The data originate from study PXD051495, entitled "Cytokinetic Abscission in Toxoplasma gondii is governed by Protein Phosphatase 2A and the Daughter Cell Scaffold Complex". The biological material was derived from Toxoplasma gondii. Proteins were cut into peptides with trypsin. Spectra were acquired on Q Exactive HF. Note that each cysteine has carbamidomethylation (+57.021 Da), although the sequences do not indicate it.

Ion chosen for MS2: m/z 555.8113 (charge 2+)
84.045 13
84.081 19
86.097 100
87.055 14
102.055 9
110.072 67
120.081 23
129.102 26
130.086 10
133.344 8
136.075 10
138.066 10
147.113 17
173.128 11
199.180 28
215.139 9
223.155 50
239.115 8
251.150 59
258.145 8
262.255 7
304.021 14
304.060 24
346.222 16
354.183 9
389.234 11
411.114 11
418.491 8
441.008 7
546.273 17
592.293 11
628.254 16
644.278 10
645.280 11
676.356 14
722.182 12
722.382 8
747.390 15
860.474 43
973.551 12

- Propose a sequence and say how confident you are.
  HLLATADLEK
Reliability: confident

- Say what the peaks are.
  84.045: immonium E-H2O
84.081: immonium K-NH3
86.097: immonium L/I
102.055: immonium E
110.072: immonium H
129.102: y1-H2O
130.086: y1-NH3
147.113: y1
223.155: a2
251.150: b2
258.145: y2-H2O
346.222: b3-H2O
389.234: y3
676.356: y6
722.382: b7
747.390: y7
860.474: y8
973.551: y9

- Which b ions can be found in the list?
  b2 and b7.